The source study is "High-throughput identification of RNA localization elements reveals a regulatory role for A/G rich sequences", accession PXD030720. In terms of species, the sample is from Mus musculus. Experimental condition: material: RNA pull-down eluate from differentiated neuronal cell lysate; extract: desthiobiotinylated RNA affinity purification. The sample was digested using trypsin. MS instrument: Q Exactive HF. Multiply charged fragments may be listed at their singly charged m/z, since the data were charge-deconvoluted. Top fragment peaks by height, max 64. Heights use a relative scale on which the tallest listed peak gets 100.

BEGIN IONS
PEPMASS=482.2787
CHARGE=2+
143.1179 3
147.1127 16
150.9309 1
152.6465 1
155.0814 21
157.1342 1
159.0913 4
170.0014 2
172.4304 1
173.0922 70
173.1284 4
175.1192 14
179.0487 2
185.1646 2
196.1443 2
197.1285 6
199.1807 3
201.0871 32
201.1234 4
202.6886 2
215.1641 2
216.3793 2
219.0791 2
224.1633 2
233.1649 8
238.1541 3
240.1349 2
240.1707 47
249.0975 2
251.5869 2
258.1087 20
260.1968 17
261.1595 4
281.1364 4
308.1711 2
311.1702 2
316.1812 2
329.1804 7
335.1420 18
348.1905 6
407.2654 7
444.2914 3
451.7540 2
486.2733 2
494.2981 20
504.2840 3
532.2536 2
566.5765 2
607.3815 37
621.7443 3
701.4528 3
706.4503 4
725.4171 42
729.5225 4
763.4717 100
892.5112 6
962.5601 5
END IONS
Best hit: AEGVLSFLK
Certainty: very strong, 99%
Mods: none | Monoisotopic mass: 962.5437 Da | Error: -0.9 ppm | Intensity explained: 60% | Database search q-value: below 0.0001 | Protein: Glutamate rich 1 (Erich1, E9PY43) | Location: 227-235 | Measured neutral mass: 962.543 Da | Stretches of unproven order: none
Fragment matches: 147.1127: y(1)+, 173.0922: a(2)+, 173.1284: int. LS-CO, 201.0871: b(2)+, 201.1234: int. LS, 233.1649: int. FL-CO, 258.1087: b(3)+, 260.1968: y(2)+, 261.1595: int. FL, 348.1905: int. LSF, 407.2654: y(3)+, 494.2981: y(4)+, 607.3815: y(5)+, 706.4503: y(6)+, 763.4717: y(7)+, 892.5112: y(8)+